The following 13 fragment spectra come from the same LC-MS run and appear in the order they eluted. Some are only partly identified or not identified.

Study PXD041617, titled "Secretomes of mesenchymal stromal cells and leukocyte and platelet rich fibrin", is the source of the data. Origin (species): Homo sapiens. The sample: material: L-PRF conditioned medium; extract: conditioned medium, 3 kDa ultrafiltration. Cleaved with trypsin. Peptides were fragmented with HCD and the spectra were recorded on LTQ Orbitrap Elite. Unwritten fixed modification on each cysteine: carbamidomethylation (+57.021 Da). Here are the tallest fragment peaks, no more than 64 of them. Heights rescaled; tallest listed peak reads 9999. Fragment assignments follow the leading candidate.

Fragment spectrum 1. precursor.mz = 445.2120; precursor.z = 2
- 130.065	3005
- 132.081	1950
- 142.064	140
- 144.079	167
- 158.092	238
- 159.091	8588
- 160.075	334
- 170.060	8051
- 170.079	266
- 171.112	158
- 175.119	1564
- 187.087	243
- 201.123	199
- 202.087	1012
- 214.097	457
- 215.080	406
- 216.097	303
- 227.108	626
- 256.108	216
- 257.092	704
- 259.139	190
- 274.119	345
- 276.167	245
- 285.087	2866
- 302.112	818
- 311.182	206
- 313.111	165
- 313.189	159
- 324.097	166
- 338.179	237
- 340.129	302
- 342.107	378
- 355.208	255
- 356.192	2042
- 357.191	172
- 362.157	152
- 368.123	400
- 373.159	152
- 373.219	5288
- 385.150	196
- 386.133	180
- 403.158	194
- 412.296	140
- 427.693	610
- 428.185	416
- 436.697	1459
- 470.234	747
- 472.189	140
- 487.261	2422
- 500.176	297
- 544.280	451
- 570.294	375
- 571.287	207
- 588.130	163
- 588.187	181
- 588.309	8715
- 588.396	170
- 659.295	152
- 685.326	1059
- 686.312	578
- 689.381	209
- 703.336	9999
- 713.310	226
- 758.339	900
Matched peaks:
175.119	y1 +R
276.167	y2 +T
373.219	y3 +P
487.261	y4 +N
588.309	y5 +T
703.336	y6 +D
302.112	b2 +WD
403.158	b3 +T
158.092	y1-NH3
259.139	y2-NH3
355.208	y3-H2O
356.192	y3-NH3
470.234	y4-NH3
570.294	y5-H2O
571.287	y5-NH3
685.326	y6-H2O
686.312	y6-NH3
385.150	b3-H2O
500.176	b4-NH3
274.119	a2
436.697	parent-NH3^2+
216.097	TN internal
159.091	immonium W
Likeliest peptide: WDTNPTR
Confidence: 0.99

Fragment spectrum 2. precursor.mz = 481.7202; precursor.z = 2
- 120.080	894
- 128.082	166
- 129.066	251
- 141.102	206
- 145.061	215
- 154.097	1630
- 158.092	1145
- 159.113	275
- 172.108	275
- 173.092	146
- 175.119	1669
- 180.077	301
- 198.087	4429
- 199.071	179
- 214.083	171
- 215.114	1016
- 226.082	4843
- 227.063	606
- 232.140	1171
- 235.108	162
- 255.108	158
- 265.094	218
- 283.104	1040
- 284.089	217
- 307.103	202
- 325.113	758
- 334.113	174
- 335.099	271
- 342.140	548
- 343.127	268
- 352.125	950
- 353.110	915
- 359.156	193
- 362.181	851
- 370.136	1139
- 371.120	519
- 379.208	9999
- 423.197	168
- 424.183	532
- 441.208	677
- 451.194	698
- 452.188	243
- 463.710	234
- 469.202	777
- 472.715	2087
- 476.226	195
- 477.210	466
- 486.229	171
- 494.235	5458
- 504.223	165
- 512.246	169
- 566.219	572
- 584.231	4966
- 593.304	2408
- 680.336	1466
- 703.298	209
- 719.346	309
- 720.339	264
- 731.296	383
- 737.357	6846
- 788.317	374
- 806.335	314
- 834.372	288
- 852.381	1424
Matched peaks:
175.119	y1 +R
232.140	y2 +G
379.208	y3 +F
494.235	y4 +D
593.304	y5 +V
680.336	y6 +S
737.357	y7 +G
834.372	y8 +D(-18.01)
226.082	b2 +QD(-18.01)
283.104	b3 +G
370.136	b4 +S
469.202	b5 +V
584.231	b6 +D
731.296	b7 +F
788.317	b8 +G
158.092	y1-NH3
215.114	y2-NH3
362.181	y3-NH3
476.226	y4-H2O
477.210	y4-NH3
719.346	y7-H2O
265.094	b3-H2O
352.125	b4-H2O
353.110	b4-NH3
451.194	b5-H2O
566.219	b6-H2O
198.087	a2
255.108	a3
342.140	a4
441.208	a5
472.715	parent-H2O^2+
145.061	GS internal
359.156	GSVD internal
120.080	immonium F
Likeliest peptide: QD(-18.01)GSVDFGR
Confidence: 0.75
Other candidates: another sequence or form - 0.25

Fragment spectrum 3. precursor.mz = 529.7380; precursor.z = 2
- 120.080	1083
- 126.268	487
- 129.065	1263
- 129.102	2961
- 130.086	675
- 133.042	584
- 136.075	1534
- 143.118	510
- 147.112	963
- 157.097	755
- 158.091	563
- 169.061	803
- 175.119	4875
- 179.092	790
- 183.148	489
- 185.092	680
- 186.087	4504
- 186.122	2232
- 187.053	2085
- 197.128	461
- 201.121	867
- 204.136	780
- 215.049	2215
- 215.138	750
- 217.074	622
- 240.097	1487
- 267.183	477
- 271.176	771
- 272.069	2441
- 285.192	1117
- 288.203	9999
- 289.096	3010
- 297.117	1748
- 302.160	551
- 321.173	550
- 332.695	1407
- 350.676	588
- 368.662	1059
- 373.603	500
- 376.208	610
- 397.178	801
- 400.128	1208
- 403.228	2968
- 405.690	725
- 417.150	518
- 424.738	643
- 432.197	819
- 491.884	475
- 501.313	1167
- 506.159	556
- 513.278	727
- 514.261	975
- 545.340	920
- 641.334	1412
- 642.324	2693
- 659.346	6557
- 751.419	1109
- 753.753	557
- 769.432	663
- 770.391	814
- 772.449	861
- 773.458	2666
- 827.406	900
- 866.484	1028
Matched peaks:
175.119	y1 +R
288.203	y2 +I
403.228	y3 +D
659.346	y5 +QQ
827.406	y7 +GQ(-17.03)
289.096	b3 +CAG
400.128	b4 +Q(-17.03)
158.091	y1-NH3
271.176	y2-NH3
513.278	y4-H2O
514.261	y4-NH3
641.334	y5-H2O
642.324	y5-NH3
321.173	y5-H2O^2+
405.690	y7-NH3^2+
133.042	a1
129.065	AG internal
169.061	GQ(-17.03) internal
240.097	Q(-17.03)Q internal
297.117	GQ(-17.03)Q internal
Likeliest peptide: CAGQ(-17.03)QQDIR
Confidence: 0.70
Other candidates: another sequence or form - 0.30

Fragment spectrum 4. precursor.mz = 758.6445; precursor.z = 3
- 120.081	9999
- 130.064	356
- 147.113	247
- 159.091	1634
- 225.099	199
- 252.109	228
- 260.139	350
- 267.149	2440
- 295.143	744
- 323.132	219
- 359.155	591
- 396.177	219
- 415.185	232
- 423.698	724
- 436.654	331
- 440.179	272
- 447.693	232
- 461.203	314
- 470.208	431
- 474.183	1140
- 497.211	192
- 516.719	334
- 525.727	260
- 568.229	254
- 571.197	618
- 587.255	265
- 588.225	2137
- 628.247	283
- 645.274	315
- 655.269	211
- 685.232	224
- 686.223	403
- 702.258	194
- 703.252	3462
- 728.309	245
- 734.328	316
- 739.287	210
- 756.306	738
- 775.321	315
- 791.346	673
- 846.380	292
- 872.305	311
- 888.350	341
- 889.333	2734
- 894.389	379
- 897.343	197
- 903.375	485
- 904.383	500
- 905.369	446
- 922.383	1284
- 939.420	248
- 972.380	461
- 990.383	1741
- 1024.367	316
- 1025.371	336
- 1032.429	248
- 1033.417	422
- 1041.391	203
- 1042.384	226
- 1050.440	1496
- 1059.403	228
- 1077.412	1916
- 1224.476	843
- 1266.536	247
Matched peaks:
147.113	y1 +K
359.155	y3 +N(-17.03)D
474.183	y4 +D
588.225	y5 +N
703.252	y6 +D
889.333	y7 +W
990.383	y8 +T
1077.412	y9 +S
1224.476	y10 +F
295.143	b2 +FF
734.328	b6
791.346	b7 +G
396.177	b7^2+
922.383	b8 +M
1050.440	b9 +Q
525.727	b9^2+
571.197	y5-NH3
686.223	y6-NH3
872.305	y7-NH3
436.654	y7-NH3^2+
1059.403	y9-H2O
904.383	b8-H2O
905.369	b8-NH3
1032.429	b9-H2O
1033.417	b9-NH3
516.719	b9-H2O^2+
1266.536	b11-H2O
267.149	a2
894.389	a8
225.099	SH internal
252.109	HN internal
120.081	immonium F
159.091	immonium W
Likeliest peptide: FFTSHNGMQFSTWDNDN(-17.03)DK
Confidence: 0.70
Other candidates: another sequence or form - 0.30

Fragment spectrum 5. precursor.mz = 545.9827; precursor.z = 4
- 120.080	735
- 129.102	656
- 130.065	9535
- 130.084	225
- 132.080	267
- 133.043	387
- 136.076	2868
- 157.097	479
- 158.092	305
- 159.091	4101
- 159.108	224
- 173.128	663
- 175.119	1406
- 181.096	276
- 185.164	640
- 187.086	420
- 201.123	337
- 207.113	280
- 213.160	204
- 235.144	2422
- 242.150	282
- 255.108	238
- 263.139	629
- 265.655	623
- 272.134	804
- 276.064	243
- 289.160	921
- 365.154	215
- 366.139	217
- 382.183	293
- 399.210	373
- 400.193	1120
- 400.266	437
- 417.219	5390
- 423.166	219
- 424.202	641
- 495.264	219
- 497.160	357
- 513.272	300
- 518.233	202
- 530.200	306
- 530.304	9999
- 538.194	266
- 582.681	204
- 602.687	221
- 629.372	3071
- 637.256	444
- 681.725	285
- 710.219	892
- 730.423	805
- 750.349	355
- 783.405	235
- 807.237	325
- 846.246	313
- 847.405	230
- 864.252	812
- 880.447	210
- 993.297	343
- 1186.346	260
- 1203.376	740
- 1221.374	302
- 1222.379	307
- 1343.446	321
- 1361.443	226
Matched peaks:
175.119	y1 +R
289.160	y2 +N
417.219	y3 +Q
530.304	y4 +I
265.655	y4^2+
629.372	y5 +V
730.423	y6 +T
263.139	b2 +VY
423.166	b3 +C
807.237	b6 +D(+23.96)MN
158.092	y1-NH3
272.134	y2-NH3
399.210	y3-H2O
400.193	y3-NH3
513.272	y4-NH3
235.144	a2
173.128	TV-CO internal
185.164	VI-CO internal
201.123	TV internal
213.160	VI internal
242.150	IQ internal
133.043	immonium C(cam)
136.076	immonium Y
159.091	immonium W
Likeliest peptide: VYCDMNTENGGWTVIQNR and an aluminium ion in place of three protons (+23.958 Da), position not fixed by the fragments
Confidence: 0.90

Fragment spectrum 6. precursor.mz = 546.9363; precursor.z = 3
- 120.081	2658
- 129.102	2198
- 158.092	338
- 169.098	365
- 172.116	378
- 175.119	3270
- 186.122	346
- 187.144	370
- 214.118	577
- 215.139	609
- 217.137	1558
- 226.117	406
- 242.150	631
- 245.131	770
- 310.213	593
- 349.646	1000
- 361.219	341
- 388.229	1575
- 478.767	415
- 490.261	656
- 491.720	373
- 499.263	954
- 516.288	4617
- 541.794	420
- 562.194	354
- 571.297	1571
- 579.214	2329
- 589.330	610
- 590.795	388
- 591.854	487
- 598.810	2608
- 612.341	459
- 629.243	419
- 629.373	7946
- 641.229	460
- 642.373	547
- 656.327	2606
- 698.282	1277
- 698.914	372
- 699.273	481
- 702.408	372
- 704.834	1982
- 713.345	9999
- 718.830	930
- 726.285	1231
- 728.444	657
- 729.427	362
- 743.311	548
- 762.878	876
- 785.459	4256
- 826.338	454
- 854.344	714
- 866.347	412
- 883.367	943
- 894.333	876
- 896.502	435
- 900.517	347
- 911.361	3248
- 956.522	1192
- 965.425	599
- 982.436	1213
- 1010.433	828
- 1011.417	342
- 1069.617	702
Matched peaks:
175.119	y1 +R
388.229	y3 +NV
516.288	y4 +Q
629.373	y5 +L
728.444	y6 +V
785.459	y7 +G
656.327	y11^2+
713.345	y12^2+ +N
762.878	y13^2+ +V
214.118	b3 +GGV
579.214	b6 +ND(+21.98)N
726.285	b7 +F
854.344	b8 +Q
911.361	b9 +G
1010.433	b10 +V
158.092	y1-NH3
499.263	y4-NH3
612.341	y5-NH3
896.502	y8-NH3
704.834	y12-NH3^2+
562.194	b6-NH3
894.333	b9-NH3
186.122	a3
698.282	a7
883.367	a9
982.436	a10
242.150	LQ internal
120.081	immonium F
Likeliest peptide: GGVNDNFQGVLQNVR + a sodium ion in place of a proton (+21.982 Da) (site open)
Confidence: 0.90

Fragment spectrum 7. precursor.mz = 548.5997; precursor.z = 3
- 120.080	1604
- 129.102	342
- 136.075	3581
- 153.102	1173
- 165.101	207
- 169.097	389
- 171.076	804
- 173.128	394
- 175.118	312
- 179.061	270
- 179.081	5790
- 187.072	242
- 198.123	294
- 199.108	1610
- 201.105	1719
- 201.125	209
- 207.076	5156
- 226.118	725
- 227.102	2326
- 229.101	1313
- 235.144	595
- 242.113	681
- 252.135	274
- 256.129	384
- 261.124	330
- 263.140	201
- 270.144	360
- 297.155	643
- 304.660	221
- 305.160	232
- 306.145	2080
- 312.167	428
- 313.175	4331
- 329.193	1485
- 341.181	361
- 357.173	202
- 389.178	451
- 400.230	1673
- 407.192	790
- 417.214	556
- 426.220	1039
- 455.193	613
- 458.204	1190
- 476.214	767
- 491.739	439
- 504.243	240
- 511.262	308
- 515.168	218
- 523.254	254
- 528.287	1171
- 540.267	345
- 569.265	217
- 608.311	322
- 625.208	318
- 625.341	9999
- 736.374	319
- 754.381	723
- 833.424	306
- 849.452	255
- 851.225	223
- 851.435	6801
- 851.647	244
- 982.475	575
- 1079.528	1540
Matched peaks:
175.118	y1 +R
329.193	y3 +PG
165.101	y3^2+
400.230	y4 +A
528.287	y5 +Q
625.341	y6 +P
313.175	y6^2+
754.381	y7 +E
851.435	y8 +P
426.220	y8^2+
982.475	y9 +M
491.739	y9^2+
1079.528	y10 +P
540.267	y10^2+
207.076	b1 +(+43.01)-Y
306.145	b2 +V
407.192	b3 +T
312.167	y3-NH3
511.262	y5-NH3
608.311	y6-NH3
304.660	y6-NH3^2+
736.374	y7-H2O
833.424	y8-H2O
417.214	y8-H2O^2+
389.178	b3-H2O
476.214	b4-H2O
179.081	a1
169.097	AP internal
173.128	VT-CO internal
198.123	PQ-CO internal
199.108	PE-CO internal
201.105	PM-CO internal
201.125	VT internal
226.118	PQ internal
227.102	PE internal
229.101	PM internal
256.129	SAP internal
297.155	PQA internal
357.173	TSAP internal
455.193	PMPE internal
136.075	immonium Y
Likeliest peptide: (+43.01)-YVTSAPMPEPQAPGR
Confidence: 0.90

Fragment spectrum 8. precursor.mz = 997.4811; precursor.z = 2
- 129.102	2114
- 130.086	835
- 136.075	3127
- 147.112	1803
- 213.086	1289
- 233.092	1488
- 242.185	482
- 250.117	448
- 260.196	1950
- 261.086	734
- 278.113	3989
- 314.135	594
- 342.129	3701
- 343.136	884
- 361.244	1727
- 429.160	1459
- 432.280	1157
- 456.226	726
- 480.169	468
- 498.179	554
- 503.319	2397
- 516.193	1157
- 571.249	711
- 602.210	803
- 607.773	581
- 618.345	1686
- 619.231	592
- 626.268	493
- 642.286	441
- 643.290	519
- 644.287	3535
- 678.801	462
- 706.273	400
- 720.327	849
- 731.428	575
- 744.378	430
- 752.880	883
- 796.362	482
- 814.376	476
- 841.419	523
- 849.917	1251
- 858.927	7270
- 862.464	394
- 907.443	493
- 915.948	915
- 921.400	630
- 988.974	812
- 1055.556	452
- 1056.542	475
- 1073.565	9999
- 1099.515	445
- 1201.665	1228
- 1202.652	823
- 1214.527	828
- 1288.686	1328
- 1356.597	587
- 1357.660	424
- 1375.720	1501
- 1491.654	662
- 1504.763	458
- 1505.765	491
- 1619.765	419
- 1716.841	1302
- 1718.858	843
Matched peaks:
147.112	y1 +K
260.196	y2 +L
361.244	y3 +T
432.280	y4 +A
503.319	y5 +A
618.345	y6 +D
731.428	y7 +I
862.464	y8 +M
1073.565	y10 +PN
1201.665	y11 +K
1288.686	y12 +S
1375.720	y13 +S
1504.763	y14 +E
752.880	y14^2+
1716.841	y16 +PD
858.927	y16^2+
915.948	y17^2+ +N
278.113	b2 +YN
619.231	b5 +PDE
706.273	b6 +S
921.400	b8 +SK
1491.654	b13
129.102	y1-H2O
130.086	y1-NH3
242.185	y2-H2O
1055.556	y10-H2O
1056.542	y10-NH3
744.378	y14-NH3^2+
849.917	y16-H2O^2+
907.443	y17-NH3^2+
261.086	b2-NH3
602.210	b5-NH3
250.117	a2
988.974	parent-NH3^2+
213.086	PD internal
342.129	PDE internal
429.160	PDES internal
456.226	PNMI internal
516.193	PDESS internal
571.249	PNMID internal
642.286	PNMIDA internal
644.287	PDESSK internal
136.075	immonium Y
1505.765	y14 isotope
Likeliest peptide: YNPDESSKPNMIDAATLK
Confidence: 0.99

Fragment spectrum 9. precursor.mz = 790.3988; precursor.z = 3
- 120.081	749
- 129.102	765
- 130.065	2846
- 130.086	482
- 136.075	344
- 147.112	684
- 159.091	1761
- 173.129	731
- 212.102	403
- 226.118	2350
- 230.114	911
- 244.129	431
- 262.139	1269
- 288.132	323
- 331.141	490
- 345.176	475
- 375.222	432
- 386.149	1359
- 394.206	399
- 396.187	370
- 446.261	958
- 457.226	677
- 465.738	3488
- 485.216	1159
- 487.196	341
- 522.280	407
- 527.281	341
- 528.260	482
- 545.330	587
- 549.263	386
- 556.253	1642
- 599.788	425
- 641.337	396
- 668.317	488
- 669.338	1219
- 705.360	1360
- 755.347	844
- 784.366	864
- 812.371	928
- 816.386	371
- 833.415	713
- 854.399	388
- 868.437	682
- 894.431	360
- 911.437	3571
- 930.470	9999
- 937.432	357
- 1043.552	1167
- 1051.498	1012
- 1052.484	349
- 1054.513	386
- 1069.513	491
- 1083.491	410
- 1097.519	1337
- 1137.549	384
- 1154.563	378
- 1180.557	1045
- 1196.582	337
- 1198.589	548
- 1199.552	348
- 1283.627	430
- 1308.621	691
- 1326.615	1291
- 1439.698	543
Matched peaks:
147.112	y1 +K
262.139	y2 +D
375.222	y3 +I
446.261	y4 +A
545.330	y5 +V
705.360	y6 +C
833.415	y7 +Q
930.470	y8 +P
465.738	y8^2+
1043.552	y9 +L
522.280	y9^2+
244.129	b2 +(+43.01)-SI
345.176	b3 +T
755.347	b6 +CIH
812.371	b7 +G
911.437	b8 +V
1097.519	b9 +W
549.263	b9^2+
599.788	b10^2+ +T
1326.615	b11 +Q
1439.698	b12 +L
1054.513	b18^2+
129.102	y1-H2O
130.086	y1-NH3
816.386	y7-NH3
457.226	y8-NH3^2+
226.118	b2-H2O
487.196	b4-H2O
1180.557	b10-H2O
1308.621	b11-H2O
212.102	TQ-H2O internal
230.114	TQ internal
288.132	WT internal
331.141	CVA internal
386.149	PQC internal
485.216	PQCV internal
556.253	PQCVA internal
669.338	PQCVAI internal
159.091	immonium W
Likeliest peptide: (+43.01)-SITCIHGVWTQLPQCVAIDK
Confidence: 0.90

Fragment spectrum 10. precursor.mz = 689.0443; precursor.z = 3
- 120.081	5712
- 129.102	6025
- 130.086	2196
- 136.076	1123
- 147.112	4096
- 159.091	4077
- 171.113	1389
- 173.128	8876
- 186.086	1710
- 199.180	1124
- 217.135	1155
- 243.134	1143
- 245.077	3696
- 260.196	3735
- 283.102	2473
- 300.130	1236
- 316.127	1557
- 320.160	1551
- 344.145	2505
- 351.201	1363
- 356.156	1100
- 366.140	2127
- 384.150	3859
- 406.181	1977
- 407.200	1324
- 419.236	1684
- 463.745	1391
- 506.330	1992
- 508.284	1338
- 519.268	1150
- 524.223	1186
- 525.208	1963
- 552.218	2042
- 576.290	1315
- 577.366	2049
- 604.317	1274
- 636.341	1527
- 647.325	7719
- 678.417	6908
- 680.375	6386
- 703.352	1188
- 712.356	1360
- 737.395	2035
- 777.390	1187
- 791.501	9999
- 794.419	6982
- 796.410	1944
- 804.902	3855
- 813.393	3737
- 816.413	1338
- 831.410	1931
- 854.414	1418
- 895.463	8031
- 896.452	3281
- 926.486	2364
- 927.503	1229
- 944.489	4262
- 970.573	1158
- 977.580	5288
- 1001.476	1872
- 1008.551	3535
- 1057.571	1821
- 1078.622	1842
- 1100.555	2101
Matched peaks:
508.284	y4
636.341	y5 +Q
737.395	y6 +T
794.419	y7 +G
895.463	y8 +T
1008.551	y9 +L
406.181	b4
519.268	b5 +L
576.290	b6 +G
647.325	b7 +A
831.410	b9 +PS
944.489	b10 +L
1057.571	b11 +L
777.390	y7-NH3
813.393	b9-H2O
407.200	b9-H2O^2+
926.486	b10-H2O
463.745	b10-H2O^2+
419.236	PHAL internal
136.076	immonium Y
Likeliest peptide: (+43.01)-GPHALGAPSLLLTGTQLYGR
Confidence: 0.55
Other candidates: another sequence or form - 0.45

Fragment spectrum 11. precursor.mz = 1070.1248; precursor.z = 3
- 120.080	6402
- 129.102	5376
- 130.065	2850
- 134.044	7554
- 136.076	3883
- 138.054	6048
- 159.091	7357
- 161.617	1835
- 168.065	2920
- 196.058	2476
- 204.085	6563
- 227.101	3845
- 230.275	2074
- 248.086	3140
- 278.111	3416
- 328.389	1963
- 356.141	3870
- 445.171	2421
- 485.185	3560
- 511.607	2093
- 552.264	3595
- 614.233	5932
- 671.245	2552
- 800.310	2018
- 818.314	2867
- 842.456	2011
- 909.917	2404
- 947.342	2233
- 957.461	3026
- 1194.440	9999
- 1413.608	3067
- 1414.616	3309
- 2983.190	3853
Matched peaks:
134.044	y1 +D
248.086	y3 +GG
1194.440	y11
278.111	b2 +YN
842.456	b7
957.461	b8 +D
909.917	b15^2+
485.185	PEEE internal
552.264	PPEID internal
614.233	PEEEE internal
671.245	PEEEEG internal
120.080	immonium F
136.076	immonium Y
159.091	immonium W
Likeliest peptide: YNKPPEIDITCWDADPVPEEEEGFEGGD
Confidence: 0.90

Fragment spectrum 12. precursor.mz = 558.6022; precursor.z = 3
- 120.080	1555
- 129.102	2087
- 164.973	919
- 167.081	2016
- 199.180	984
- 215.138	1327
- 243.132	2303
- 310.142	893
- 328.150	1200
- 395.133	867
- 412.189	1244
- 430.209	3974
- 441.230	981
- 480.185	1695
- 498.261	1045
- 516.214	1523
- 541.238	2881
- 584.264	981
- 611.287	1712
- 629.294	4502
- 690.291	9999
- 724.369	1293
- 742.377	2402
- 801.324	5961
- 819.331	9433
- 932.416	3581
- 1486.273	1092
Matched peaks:
430.209	y3 +D(-18.01)WK
690.291	y5 +ME
819.331	y6 +E
932.416	y7 +I
516.214	b5
629.294	b6 +L
742.377	b7 +L
129.102	y1-H2O
541.238	y4-H2O
801.324	y6-H2O
611.287	b6-H2O
724.369	b7-H2O
215.138	EL-CO internal
243.132	EL internal
328.150	PTE internal
441.230	PTEL internal
Likeliest peptide: MGPTELLIEMED(-18.01)WK
Confidence: 0.35
Other candidates: another sequence or form - 0.65

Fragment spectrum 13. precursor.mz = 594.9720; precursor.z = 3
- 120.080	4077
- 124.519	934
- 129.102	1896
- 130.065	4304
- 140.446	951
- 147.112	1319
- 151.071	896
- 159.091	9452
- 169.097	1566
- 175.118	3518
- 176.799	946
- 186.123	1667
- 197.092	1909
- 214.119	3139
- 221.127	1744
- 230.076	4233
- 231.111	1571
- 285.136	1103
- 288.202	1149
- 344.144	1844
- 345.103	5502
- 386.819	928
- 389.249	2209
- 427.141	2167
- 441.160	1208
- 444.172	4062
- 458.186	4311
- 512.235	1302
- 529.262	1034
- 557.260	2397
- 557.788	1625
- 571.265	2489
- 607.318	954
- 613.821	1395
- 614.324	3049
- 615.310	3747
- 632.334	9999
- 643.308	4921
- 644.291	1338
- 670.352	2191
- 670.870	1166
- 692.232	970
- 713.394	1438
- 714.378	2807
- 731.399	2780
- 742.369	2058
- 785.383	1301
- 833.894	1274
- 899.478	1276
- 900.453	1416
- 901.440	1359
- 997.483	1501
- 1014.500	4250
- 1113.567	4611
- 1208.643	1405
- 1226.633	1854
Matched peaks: -
Likeliest peptide: not identified